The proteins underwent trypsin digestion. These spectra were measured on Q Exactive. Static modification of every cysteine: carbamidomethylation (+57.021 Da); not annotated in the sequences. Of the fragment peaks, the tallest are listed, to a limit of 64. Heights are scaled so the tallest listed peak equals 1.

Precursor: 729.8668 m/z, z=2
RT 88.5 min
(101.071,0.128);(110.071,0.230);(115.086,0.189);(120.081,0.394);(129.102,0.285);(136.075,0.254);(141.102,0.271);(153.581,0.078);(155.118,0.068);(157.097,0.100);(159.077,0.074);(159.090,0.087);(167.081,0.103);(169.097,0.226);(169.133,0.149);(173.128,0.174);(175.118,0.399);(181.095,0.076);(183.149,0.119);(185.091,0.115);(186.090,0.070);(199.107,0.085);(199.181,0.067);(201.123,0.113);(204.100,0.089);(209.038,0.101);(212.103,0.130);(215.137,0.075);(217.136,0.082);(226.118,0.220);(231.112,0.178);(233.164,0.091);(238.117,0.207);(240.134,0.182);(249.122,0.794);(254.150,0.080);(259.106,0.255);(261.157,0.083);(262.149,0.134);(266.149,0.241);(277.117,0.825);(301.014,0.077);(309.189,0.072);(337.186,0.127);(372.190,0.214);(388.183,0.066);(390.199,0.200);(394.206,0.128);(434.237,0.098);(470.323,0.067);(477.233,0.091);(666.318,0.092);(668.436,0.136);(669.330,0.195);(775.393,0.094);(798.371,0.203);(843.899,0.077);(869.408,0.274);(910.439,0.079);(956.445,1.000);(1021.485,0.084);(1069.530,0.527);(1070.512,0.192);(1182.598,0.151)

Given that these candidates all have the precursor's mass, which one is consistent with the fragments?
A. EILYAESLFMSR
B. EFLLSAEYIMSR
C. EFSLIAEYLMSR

Choose B, EFLLSAEYIMSR. Count of matched b and y ions: 3 for A, 10 for B and 8 for C.

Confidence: almost certain, 99%
Fragment matches: y8 = 956.45 | b2 = 277.12 | a2 = 249.12 | y9 = 1069.53 | y1 = 175.12 | immonium F = 120.08 | y7 = 869.41 | b2-H2O = 259.11 | immonium Y = 136.08 | b3-H2O = 372.19 | y6 = 798.37 | b3 = 390.20 | y5 = 669.33 | int LS-CO = 173.13 | y10 = 1182.60 | y2 = 262.15 | int LS = 201.12 | int FL-CO = 233.16 | int AEYI = 477.23 | int FL = 261.16 | int SA = 159.08